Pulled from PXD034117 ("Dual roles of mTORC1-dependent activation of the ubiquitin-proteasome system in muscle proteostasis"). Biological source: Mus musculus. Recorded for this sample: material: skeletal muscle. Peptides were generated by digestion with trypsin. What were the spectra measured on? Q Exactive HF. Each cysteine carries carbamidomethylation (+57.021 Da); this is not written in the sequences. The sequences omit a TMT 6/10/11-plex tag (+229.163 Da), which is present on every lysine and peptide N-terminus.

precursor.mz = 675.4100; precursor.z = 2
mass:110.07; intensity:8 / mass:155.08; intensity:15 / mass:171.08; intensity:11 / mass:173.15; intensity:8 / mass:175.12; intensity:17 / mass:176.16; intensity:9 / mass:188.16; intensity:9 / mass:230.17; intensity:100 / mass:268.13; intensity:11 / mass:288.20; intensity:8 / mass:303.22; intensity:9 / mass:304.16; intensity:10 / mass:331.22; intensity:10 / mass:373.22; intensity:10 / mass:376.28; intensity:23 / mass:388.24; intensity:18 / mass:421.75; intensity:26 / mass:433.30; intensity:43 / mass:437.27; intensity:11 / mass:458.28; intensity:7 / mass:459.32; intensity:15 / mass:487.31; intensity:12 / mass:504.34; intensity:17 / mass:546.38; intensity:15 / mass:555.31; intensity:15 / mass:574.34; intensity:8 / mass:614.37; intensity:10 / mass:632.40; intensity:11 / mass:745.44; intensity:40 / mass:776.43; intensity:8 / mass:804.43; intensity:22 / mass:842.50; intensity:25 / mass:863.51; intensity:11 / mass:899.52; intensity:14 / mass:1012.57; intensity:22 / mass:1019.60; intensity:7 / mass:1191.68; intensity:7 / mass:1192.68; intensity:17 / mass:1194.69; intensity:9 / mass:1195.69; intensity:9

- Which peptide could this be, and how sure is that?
  TGVSTEIGK (confident)

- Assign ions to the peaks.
  y(1) 376.28
y(2) 433.30
y(3) 546.38
y(6) 863.51
y(8) 1019.60
b(1) 331.22
b(2) 388.24
b(3) 487.31
b(4) 574.34
b(6) 804.43
a(1) 303.22
a(3) 459.32
tag ion 230.17

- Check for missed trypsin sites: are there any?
  None present.

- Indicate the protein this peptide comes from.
  Sarcoplasmic/endoplasmic reticulum calcium ATPase 1 (Atp2a1, Q8R429), residues 226 to 234.

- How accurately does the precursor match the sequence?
  We calculate m/z 675.4057, so the error is +6.4 ppm.

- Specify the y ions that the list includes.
  y1, y2, y3, y6 and y8.